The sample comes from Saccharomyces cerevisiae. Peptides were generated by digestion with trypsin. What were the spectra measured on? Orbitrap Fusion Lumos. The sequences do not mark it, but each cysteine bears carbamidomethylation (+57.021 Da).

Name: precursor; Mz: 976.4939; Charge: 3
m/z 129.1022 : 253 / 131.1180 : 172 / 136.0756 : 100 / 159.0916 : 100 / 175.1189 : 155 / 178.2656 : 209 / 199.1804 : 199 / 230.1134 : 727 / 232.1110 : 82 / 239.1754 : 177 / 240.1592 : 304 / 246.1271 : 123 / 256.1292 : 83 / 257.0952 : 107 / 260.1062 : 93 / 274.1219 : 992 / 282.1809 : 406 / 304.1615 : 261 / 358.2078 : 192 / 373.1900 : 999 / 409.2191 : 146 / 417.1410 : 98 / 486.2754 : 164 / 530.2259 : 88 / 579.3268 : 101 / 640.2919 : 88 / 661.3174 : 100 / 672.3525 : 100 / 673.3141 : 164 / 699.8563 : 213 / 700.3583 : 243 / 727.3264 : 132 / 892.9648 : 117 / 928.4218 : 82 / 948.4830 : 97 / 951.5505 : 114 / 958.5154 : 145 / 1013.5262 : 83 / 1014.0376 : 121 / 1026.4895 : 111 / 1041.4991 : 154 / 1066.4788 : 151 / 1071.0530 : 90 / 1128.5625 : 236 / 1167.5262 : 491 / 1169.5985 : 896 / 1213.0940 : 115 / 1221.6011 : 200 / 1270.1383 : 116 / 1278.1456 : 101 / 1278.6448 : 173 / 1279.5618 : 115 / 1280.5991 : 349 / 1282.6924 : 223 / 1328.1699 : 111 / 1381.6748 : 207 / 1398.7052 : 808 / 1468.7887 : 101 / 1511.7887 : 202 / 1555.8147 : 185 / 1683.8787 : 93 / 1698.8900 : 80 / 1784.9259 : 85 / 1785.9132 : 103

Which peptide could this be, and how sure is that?
LCVLWDDLQSSVIPEVDREAMLKPN, probability 0.99

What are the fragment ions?
b3 = 373.1900, b2 = 274.1219, y12 = 1398.7052, y2 = 230.1134, y12^2 M+1 = 700.3583, y20^2 = 1128.5625, y12^2 = 699.8563, y12-17 = 1381.6748, y13 = 1511.7887, y21^2 = 1221.6011, y3 = 358.2078, y22^2 M+1 = 1278.6448, b4 = 486.2754, y8 = 958.5154, a2 = 246.1271, y16^2 = 892.9648, y21-17^2 = 1213.0940, y22^2 = 1278.1456, b5 = 672.3525, immonium W = 159.0916, int WDD = 417.1410, y17-17^2 = 948.4830, int CV = 260.1062, y19^2 = 1071.0530, int LWDD = 530.2259, y16 = 1784.9259, y18^2 = 1013.5262, int CV-28 = 232.1110